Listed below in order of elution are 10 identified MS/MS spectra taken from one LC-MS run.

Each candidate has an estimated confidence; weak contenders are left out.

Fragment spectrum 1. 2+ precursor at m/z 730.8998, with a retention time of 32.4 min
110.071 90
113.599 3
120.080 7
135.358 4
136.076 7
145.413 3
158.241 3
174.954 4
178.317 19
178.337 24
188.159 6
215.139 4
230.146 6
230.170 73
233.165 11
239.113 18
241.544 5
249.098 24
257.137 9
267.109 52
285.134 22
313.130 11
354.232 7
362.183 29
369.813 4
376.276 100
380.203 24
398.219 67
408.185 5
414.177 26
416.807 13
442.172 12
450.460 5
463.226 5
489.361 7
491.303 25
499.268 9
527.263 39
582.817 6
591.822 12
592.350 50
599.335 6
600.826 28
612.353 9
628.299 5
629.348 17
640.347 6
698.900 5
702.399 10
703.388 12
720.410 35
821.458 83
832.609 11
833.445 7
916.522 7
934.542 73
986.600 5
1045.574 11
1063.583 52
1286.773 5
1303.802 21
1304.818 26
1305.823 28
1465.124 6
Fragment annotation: [(110.07, "imm. H"), (120.08, "imm. F"), (215.14, "int. LT"), (230.17, "intact tag"), (233.17, "a2"), (239.11, "int. HE-CO"), (249.10, "int. HE-H2O"), (257.14, "int. FH-CO"), (267.11, "int. HE"), (285.13, "int. FH"), (376.28, "y1"), (398.22, "b3"), (414.18, "int. FHE"), (491.30, "y2"), (499.27, "a4"), (527.26, "b4"), (591.82, "y8-H2O²⁺"), (592.35, "y3"), (600.83, "y8²⁺"), (612.35, "a5"), (640.35, "b5"), (702.40, "y4-H2O"), (703.39, "y4-NH3"), (720.41, "y4"), (821.46, "y5"), (934.54, "y6"), (1045.57, "y7-H2O"), (1063.58, "y7")]
First choice: IFHELTQTDK(+229.16) (confidence 0.99)
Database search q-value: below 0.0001; Source protein: C-1-tetrahydrofolate synthase, cytoplasmic (MTHFD1, P11586); Location: 464-473

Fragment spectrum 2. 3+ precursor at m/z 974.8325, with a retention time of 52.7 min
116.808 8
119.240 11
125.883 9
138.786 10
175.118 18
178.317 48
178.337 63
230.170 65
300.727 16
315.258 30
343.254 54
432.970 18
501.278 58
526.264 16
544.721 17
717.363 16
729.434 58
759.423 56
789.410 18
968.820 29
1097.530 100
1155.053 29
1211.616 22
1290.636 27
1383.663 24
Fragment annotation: [(175.12, "y1"), (230.17, "intact tag"), (315.26, "a1"), (343.25, "b1"), (501.28, "y4"), (717.36, "y6"), (729.43, "b5"), (759.42, "b10²⁺"), (968.82, "precursor-H2O³⁺"), (1097.53, "y18²⁺"), (1155.05, "y19²⁺"), (1211.62, "b19²⁺"), (1290.64, "y22²⁺")]
First choice: (+229.16)-IISAN(+0.98)GC(+57.02)K(+229.16)VDNSSLTGESEPQTR (confidence 0.90)
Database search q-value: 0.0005; Source protein: Sodium/potassium-transporting ATPase subunit alpha-1 (ATP1A1, P05023); Location: 205-227

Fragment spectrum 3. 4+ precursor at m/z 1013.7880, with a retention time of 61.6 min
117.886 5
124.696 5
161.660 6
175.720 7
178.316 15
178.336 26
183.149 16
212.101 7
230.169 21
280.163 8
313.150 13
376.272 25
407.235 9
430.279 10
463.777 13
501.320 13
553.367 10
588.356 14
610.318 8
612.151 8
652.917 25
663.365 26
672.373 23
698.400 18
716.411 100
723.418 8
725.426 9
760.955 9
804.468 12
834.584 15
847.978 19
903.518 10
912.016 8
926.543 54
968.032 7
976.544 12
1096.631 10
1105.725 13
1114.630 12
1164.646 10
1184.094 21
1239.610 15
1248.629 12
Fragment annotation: [(230.17, "intact tag"), (313.15, "int. SQP"), (376.27, "y1"), (430.28, "b2"), (501.32, "b3"), (553.37, "y6²⁺"), (588.36, "b4"), (652.92, "y8²⁺"), (698.40, "b5-H2O"), (716.41, "b5"), (760.96, "y10²⁺"), (804.47, "y11²⁺"), (834.58, "y3"), (847.98, "y12²⁺"), (903.52, "y13-NH3²⁺"), (912.02, "y13²⁺"), (926.54, "b7"), (968.03, "y14-NH3²⁺"), (976.54, "y14²⁺"), (1096.63, "b9-H2O"), (1105.73, "y6"), (1114.63, "b9"), (1184.09, "y18²⁺"), (1239.61, "y19-H2O²⁺"), (1248.63, "y19²⁺")]
First choice: (+229.16)-TVASQPISTQTLVEGENDEQSSTDQASAIK(+229.16)TK(+229.16) with an M+1 precursor (confidence 0.99)
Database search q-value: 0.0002; Source protein: E3 ubiquitin-protein ligase UBR4 (UBR4, Q5T4S7); Location: 205-236

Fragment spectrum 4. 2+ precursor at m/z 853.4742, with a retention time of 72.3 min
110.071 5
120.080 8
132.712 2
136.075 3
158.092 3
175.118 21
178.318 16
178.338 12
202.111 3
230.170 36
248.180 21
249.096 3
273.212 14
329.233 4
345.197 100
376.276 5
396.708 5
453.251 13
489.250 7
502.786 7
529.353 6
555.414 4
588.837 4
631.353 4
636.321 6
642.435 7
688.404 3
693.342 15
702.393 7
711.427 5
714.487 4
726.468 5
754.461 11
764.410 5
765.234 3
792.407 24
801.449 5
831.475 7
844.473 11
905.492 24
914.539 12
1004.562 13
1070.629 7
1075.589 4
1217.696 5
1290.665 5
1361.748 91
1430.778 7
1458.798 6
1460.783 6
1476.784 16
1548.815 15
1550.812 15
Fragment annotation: [(120.08, "imm. F"), (158.09, "y1-NH3"), (175.12, "y1"), (230.17, "intact tag"), (345.20, "b1"), (489.25, "b3"), (631.35, "y6"), (636.32, "b4"), (693.34, "b5"), (702.39, "y7"), (764.41, "a6"), (792.41, "b6"), (801.45, "y8"), (844.47, "precursor-H2O²⁺"), (905.49, "b7"), (914.54, "y9"), (1004.56, "b8"), (1070.63, "y11"), (1075.59, "b9"), (1217.70, "y12"), (1361.75, "y14"), (1460.78, "b13")]
First choice: (+229.16)-N(+0.98)GSFGVLVATNVAAR (confidence 0.99)
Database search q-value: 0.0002; Source protein: Nucleolar RNA helicase 2 (DDX21, Q9NR30); Location: 485-499

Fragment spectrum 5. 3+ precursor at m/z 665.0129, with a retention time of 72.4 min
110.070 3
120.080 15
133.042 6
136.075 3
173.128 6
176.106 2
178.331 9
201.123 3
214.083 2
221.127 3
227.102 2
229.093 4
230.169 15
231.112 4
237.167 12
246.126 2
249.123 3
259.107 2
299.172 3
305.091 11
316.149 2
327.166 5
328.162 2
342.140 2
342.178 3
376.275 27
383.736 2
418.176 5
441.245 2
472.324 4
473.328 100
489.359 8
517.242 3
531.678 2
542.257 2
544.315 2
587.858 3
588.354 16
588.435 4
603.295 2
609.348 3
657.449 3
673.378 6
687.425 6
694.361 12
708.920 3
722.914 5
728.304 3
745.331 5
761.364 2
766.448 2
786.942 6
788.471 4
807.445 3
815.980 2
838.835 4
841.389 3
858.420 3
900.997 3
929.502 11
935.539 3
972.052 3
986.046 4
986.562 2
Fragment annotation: [(120.08, "imm. F"), (133.04, "imm. C(cam)"), (173.13, "int. TV-CO"), (201.12, "int. TV"), (221.13, "int. FT-CO"), (229.09, "int. NN"), (230.17, "intact tag"), (231.11, "int. FT-H2O"), (237.17, "y2²⁺"), (249.12, "int. FT"), (299.17, "int. NLA"), (305.09, "b3"), (316.15, "int. TVD"), (328.16, "int. VNN"), (342.18, "int. NNL"), (376.28, "y1"), (418.18, "b4"), (441.25, "int. IVNN"), (473.33, "y2"), (517.24, "b5"), (588.35, "y3"), (687.43, "y4"), (728.30, "b7-NH3"), (745.33, "b7"), (788.47, "y5"), (841.39, "b8-NH3"), (858.42, "b8"), (935.54, "y6")]
First choice: SGC(+57.02)IVNNLAEFTVDPK(+229.16) (confidence 0.99)
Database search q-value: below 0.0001; Source protein: Filamin-B (FLNB, O75369); Location: 658-673

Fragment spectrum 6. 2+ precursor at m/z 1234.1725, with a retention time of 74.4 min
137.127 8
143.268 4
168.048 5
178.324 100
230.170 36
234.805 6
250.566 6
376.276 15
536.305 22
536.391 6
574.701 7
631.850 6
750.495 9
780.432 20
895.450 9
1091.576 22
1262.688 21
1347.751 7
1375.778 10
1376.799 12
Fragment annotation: [(230.17, "intact tag"), (376.28, "y1"), (536.31, "y2"), (750.50, "b2"), (780.43, "y4"), (895.45, "y5"), (1091.58, "y7"), (1262.69, "b6"), (1375.78, "b7")]
First choice: (+229.16)-YK(+229.16)YGYEIPVDMLC(+57.02)K(+229.16) with an M+1 precursor (confidence 0.99)
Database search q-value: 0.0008; Source protein: Proteasome subunit alpha type-6 (PSMA6, P60900); Location: 103-116

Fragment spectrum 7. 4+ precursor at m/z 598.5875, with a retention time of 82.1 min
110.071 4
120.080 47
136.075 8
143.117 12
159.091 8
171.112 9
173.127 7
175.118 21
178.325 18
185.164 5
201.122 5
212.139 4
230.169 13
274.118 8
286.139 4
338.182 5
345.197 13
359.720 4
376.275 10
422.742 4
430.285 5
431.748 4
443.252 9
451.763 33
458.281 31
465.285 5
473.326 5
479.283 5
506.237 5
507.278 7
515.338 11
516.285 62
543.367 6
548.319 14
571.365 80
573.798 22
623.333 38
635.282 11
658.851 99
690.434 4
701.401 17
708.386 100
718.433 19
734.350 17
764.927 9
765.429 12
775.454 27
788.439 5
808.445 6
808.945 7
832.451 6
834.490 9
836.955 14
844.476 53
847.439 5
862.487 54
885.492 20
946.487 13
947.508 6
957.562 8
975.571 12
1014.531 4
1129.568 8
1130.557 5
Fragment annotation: [(120.08, "imm. F"), (136.08, "imm. Y"), (143.12, "int. VA-CO"), (171.11, "int. VA"), (173.13, "int. SI-CO"), (175.12, "y1"), (201.12, "int. SI"), (230.17, "intact tag"), (286.14, "int. AVD"), (338.18, "y2"), (345.20, "b1"), (430.29, "a2"), (443.25, "y7-NH3²⁺"), (451.76, "y7²⁺"), (458.28, "b2"), (507.28, "y8-H2O²⁺"), (516.29, "y8²⁺"), (543.37, "a3"), (548.32, "y4"), (571.37, "b3"), (573.80, "y9²⁺"), (623.33, "y10²⁺"), (658.85, "y11²⁺"), (690.43, "a4"), (708.39, "y12²⁺"), (718.43, "b4"), (764.93, "y13²⁺"), (765.43, "y13²⁺ 13C"), (775.45, "b5"), (788.44, "y6-NH3"), (808.45, "y14²⁺"), (808.95, "y14²⁺ 13C"), (834.49, "a6"), (836.96, "y15²⁺"), (844.48, "b6-H2O"), (862.49, "b6"), (885.49, "y7-NH3"), (957.56, "b7-H2O"), (975.57, "b7"), (1014.53, "y8-NH3"), (1129.57, "y9-NH3")]
First choice: (+229.16)-DLLFGSIVAVDEPTRPIYR with an M+1 precursor (confidence 0.99)
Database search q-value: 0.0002; Source protein: Chondroitin sulfate proteoglycan 4 (CSPG4, Q6UVK1); Location: 1062-1080

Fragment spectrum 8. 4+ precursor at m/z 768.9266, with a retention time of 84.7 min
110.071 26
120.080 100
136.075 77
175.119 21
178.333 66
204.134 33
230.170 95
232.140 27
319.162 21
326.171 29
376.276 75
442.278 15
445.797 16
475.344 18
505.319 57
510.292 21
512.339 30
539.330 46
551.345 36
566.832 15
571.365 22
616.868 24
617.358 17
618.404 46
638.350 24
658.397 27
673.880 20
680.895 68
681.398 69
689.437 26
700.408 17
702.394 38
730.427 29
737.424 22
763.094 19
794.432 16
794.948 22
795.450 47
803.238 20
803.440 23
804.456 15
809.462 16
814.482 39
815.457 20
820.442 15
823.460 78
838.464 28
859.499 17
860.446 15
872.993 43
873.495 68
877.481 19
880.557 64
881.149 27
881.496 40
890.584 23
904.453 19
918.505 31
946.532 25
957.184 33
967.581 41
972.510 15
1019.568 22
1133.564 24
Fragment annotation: [(120.08, "imm. F"), (136.08, "imm. Y"), (230.17, "intact tag"), (376.28, "y1"), (445.80, "b4²⁺"), (505.32, "y2"), (551.35, "b6²⁺"), (616.87, "b7²⁺"), (618.40, "y3"), (680.90, "b8²⁺"), (681.40, "b8²⁺ 13C"), (689.44, "y4"), (730.43, "b9²⁺"), (794.95, "b10²⁺"), (795.45, "b10²⁺ 13C"), (804.46, "y5"), (823.46, "b11²⁺"), (872.99, "b12²⁺"), (873.50, "b12²⁺ 13C"), (890.58, "b4"), (918.51, "y6"), (946.53, "b13²⁺")]
First choice: (+229.16)-K(+229.16)GFVPNMQVEGVFYVNDALEK(+229.16) with an M+1 precursor (confidence 0.99)
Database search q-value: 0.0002; Source protein: RNA-splicing ligase RtcB homolog (RTCB, Q9Y3I0); Location: 24-44

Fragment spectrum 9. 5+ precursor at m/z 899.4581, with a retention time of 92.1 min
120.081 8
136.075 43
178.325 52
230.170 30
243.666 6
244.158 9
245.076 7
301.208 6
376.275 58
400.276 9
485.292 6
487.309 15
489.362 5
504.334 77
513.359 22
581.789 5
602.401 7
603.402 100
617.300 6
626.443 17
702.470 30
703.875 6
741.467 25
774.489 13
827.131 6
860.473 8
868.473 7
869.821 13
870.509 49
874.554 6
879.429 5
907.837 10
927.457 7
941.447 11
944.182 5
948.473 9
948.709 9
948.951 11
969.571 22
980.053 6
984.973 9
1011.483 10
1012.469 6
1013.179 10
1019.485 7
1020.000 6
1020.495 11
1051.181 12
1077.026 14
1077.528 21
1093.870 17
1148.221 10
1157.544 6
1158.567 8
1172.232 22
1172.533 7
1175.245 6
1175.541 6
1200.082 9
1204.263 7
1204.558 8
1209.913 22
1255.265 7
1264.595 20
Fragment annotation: [(136.08, "imm. Y"), (230.17, "intact tag"), (244.16, "y2-NH3²⁺"), (245.08, "int. DE"), (301.21, "b1"), (376.28, "y1"), (400.28, "b2"), (487.31, "y2-NH3"), (504.33, "y2"), (513.36, "b3"), (603.40, "y3"), (626.44, "b4"), (702.47, "y4"), (741.47, "b5"), (870.51, "b6"), (941.45, "b15²⁺"), (969.57, "b7"), (984.97, "b16²⁺"), (1011.48, "b17-H2O²⁺"), (1020.50, "b17²⁺"), (1051.18, "b24³⁺"), (1077.03, "b18²⁺"), (1077.53, "b18²⁺ 13C"), (1093.87, "b25³⁺"), (1148.22, "b26³⁺"), (1158.57, "b19²⁺"), (1175.25, "y26³⁺"), (1200.08, "b20-H2O²⁺"), (1209.91, "b28³⁺")]
First choice: (+229.16)-AVLIDEVC(+57.02)TMNDGPHSALYTMMK(+229.16)DQYANYVVQK(+229.16) with an M+1 precursor (confidence 0.98)
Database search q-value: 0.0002; Source protein: Pumilio homolog 1 (PUM1, Q14671); Location: 1095-1127

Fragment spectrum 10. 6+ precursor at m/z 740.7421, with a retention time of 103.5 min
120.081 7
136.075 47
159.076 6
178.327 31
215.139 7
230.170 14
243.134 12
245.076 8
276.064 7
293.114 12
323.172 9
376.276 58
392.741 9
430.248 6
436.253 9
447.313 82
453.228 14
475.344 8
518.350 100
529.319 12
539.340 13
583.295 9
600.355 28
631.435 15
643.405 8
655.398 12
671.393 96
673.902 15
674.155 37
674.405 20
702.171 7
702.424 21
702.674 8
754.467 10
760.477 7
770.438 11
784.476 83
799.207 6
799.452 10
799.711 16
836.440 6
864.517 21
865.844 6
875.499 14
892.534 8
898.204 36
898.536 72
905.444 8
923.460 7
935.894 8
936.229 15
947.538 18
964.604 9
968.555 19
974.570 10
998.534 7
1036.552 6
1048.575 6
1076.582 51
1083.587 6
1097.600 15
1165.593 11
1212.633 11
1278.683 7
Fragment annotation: [(136.08, "imm. Y"), (159.08, "int. GT"), (215.14, "int. LE-CO"), (230.17, "intact tag"), (243.13, "int. LE"), (245.08, "int. ED"), (293.11, "int. YE"), (323.17, "int. PPQ"), (376.28, "y1"), (430.25, "b2"), (436.25, "int. PPQI"), (447.31, "y2"), (518.35, "y3"), (529.32, "b3"), (600.36, "b4"), (631.44, "y4"), (655.40, "int. PK(+229.16)AE"), (671.39, "b5"), (754.47, "int. PK(+229.16)AEV"), (760.48, "y5"), (784.48, "b6"), (864.52, "y12²⁺"), (875.50, "y6"), (947.54, "b7"), (974.57, "y7"), (1076.58, "b8")]
First choice: (+229.16)-AEVAAIYEPPQIGTQNSLELLEDPK(+229.16)AEVVDEIAAK(+229.16) with an M+1 precursor (confidence 0.85); alternatively something unlisted (confidence 0.15)
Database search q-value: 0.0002; Source protein: Nuclear protein localization protein 4 homolog (NPLOC4, Q8TAT6); Location: 268-302

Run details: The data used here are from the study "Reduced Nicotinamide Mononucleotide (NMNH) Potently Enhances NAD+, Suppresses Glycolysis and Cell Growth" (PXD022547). Sample from Homo sapiens. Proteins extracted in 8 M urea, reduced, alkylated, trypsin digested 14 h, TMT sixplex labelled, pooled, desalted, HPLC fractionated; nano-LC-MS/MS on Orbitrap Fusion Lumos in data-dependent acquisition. Conditions of this sample: material: cultured cells. Digestion enzyme: trypsin. How were the spectra acquired? On Orbitrap Fusion Lumos, using HCD.